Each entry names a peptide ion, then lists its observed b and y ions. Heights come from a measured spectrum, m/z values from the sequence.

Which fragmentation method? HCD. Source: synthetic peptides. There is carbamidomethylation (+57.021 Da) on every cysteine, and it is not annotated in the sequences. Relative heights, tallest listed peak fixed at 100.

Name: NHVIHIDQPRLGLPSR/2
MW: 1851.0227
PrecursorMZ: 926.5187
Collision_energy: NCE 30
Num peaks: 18
175.119 25 y1
252.109 24 b2
351.178 38 b3
359.204 6 y3
464.262 24 b4
512.307 9 y9^2
529.309 10 y5
601.320 12 b5
694.891 12 y12^2
714.405 12 b6
751.434 9 y13^2
800.968 10 y14^2
829.432 83 b7
895.547 9 y8
957.490 6 b8
1023.606 100 y9
1251.717 7 y11
1388.776 6 y12

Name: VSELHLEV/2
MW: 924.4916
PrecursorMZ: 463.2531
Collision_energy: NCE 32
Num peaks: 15
118.086 21 y1
187.108 38 b2
247.129 2 y2
283.650 1 b5^2
316.150 3 b3
360.213 4 y3
404.714 2 b7^2
429.234 2 b4
497.272 62 y4
566.293 14 b5
610.356 27 y5
679.377 9 b6
739.398 26 y6
808.420 24 b7
826.430 100 y7

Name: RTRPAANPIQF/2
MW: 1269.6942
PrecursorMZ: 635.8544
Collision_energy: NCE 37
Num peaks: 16
166.086 29 y1
294.145 13 y2
327.196 7 b6^2
384.217 43 b7^2
414.257 8 b3
432.744 100 b8^2
489.286 37 b9^2
504.282 5 y4
553.315 31 b10^2
618.325 4 y5
653.384 5 b6
767.427 17 b7
857.452 2 y8
864.480 4 b8
977.564 6 b9
1114.600 4 y10

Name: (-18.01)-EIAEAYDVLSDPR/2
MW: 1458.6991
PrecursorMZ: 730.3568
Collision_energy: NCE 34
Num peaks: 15
175.119 4 y1
225.123 1 b2
272.172 100 y2
296.160 15 b3
387.199 1 y3
425.203 22 b4
474.231 4 y4
496.240 12 b5
587.315 10 y5
659.304 2 b6
686.383 8 y6
774.330 1 b7
801.410 14 y7
964.473 14 y8
1035.510 10 y9

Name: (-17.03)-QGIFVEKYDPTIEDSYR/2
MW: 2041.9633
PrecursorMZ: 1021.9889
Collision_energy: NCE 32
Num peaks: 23
175.119 8 y1
282.145 5 b3
338.182 2 y2
425.214 27 y3
429.213 56 b4
528.282 17 b5
540.241 9 y4
657.324 3 b6
669.284 8 y5
693.830 9 y11^2
758.352 4 y12^2
782.368 4 y6
807.886 2 y13^2
881.420 2 y14^2
883.416 4 y7
948.483 6 b8
980.468 100 y8
1063.510 13 b9
1095.495 22 y9
1258.559 31 y10
1386.654 14 y11
1515.696 14 y12
1614.765 3 y13

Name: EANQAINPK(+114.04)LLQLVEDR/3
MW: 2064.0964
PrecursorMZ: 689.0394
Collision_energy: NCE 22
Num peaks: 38
175.119 3 y1
201.087 6 b2
290.146 6 y2
315.130 6 b3
316.174 1 y5^2
380.203 7 y6^2
419.188 17 y3
436.745 10 y7^2
443.188 10 b4
493.287 4 y8^2
514.226 19 b5
518.257 37 y4
540.775 5 b9^2
597.317 4 b10^2
614.356 4 y9^2
627.310 20 b6
631.341 41 y5
653.859 4 b11^2
662.883 100 y10^2
717.889 5 b12^2
719.904 86 y11^2
741.353 11 b7
759.400 50 y6
774.431 5 b13^2
776.446 72 y12^2
811.965 68 y13^2
823.965 1 b14^2
838.405 2 b8
872.484 25 y7
875.994 17 y14^2
933.016 19 y15^2
968.534 2 y16^2
985.568 20 y8
1080.543 1 b9
1193.627 2 b10
1306.711 1 b11
1324.758 3 y10
1438.801 1 y11

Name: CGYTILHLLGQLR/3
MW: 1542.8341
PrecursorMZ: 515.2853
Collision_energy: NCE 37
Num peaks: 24
175.119 17 y1
218.059 28 b2
288.203 4 y2
381.123 12 b3
416.262 3 y3
418.759 46 y7^2
423.202 5 b7^2
473.283 53 y4
475.301 14 y8^2
482.170 5 b4
531.843 4 y9^2
582.367 12 y10^2
586.367 100 y5
595.254 3 b5
663.898 3 y11^2
685.368 3 b12^2
692.409 5 y12^2
699.451 96 y6
708.339 2 b6
836.510 65 y7
845.397 2 b7
949.594 31 y8
1062.678 7 y9
1163.726 3 y10

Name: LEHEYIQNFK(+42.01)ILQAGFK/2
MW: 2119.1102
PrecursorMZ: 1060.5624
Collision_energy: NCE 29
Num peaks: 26
147.113 9 y1
294.181 7 y2
351.203 44 y3
380.193 79 b3
422.240 64 y4
509.235 83 b4
550.298 38 y5
663.382 65 y6
672.299 95 b5
672.833 10 b10^2
776.466 32 y7
785.383 68 b6
913.441 26 b7
939.499 100 y15^2
946.572 25 y8
1027.484 9 b8
1093.641 24 y9
1174.553 20 b9
1207.683 52 y10
1335.742 70 y11
1344.658 34 b10
1448.826 45 y12
1457.742 25 b11
1570.826 16 b12
1611.889 46 y13
1740.932 9 y14